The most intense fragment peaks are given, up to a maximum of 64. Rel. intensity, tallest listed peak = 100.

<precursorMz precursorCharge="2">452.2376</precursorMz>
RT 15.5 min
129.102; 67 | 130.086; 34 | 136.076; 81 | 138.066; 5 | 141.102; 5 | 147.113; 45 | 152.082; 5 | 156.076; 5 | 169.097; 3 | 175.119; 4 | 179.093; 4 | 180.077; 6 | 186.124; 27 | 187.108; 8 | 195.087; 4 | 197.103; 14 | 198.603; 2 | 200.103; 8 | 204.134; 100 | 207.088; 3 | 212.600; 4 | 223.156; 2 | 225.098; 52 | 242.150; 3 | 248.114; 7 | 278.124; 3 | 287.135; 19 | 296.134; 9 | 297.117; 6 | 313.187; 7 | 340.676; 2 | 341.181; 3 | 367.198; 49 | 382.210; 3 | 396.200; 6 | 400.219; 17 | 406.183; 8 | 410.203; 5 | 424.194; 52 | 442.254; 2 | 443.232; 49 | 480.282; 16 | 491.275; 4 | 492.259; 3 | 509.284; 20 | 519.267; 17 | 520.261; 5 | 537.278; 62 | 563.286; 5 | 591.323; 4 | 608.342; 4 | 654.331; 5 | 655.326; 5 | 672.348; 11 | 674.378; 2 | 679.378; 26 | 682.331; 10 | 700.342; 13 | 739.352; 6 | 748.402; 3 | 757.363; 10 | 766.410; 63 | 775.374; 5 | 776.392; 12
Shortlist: {"HSAQLYGK": "near certain, 99%"}
Elemental formula: C40H62N12O12
Calculated monoisotopic mass: 902.4610 Da
Precursor mass error: -0.4 ppm
Intensity explained: 88%
Protein match: Vitellogenin domain-containing protein (apobb.1, A0A8C4GX89)
Measured neutral mass: 902.461 Da
Order taken from the database: none
Matched peaks:
mz,ion
129.102,y1-H2O+
130.086,y1-NH3+
136.076,Imm-Y
147.113,y1+
186.124,y2-H2O+
187.108,y2-NH3+
197.103,a2+
200.103,internal AQ
204.134,y2+
207.088,b2-H2O+
212.600,b4++
225.098,b2+
242.150,internal QL
278.124,b3-H2O+
287.135,internal SAQ
296.134,b3+
313.187,internal AQL
367.198,y3+
396.200,a4+
400.219,internal SAQL
406.183,b4-H2O+
424.194,b4+
443.232,precursor-H2O++
480.282,y4+
509.284,a5+
519.267,b5-H2O+
537.278,b5+
608.342,y5+
672.348,a6+
679.378,y6+
682.331,b6-H2O+
700.342,b6+
739.352,b7-H2O+
748.402,y7-H2O+
757.363,b7+
766.410,y7+

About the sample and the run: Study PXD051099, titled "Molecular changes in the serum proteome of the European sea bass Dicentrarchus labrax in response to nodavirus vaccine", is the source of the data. The origin of the sample is Dicentrarchus labrax. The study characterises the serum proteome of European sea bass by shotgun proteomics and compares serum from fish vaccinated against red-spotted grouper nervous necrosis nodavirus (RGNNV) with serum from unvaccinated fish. Sample details: material: blood serum. Proteins were proteolysed with trypsin. Acquired on Orbitrap Exploris 480.